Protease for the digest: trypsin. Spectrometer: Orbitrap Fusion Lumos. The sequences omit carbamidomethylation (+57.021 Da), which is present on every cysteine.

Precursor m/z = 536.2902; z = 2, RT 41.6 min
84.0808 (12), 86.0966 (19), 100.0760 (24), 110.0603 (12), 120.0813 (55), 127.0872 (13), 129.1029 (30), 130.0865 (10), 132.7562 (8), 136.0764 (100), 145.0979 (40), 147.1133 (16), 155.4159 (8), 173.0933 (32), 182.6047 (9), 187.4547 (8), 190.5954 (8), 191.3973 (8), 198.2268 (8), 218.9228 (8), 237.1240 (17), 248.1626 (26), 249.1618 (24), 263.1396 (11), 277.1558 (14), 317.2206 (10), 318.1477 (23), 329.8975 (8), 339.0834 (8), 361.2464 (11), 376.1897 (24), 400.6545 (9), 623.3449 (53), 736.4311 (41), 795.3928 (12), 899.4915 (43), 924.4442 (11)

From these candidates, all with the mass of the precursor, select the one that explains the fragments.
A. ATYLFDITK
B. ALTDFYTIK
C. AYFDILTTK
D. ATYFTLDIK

ATYLFDITK, choice A. Ion matches (b and y): 7 for A, 2 for B, 2 for C and 4 for D.

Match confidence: 99%
Peak annotations: 136.0764: Y immonium, 120.0813: F immonium, 623.3449: y5, 899.4915: y7, 736.4311: y6, 145.0979: a2, 173.0933: b2, 129.1029: y1-H2O, 248.1626: y2, 376.1897: int. LFD, 249.1618: int. YL-CO, 318.1477: b3-H2O, 86.0966: L/I immonium, 147.1133: y1, 277.1558: int. YL, 84.0808: K-NH3 immonium, 361.2464: y3, 130.0865: y1-NH3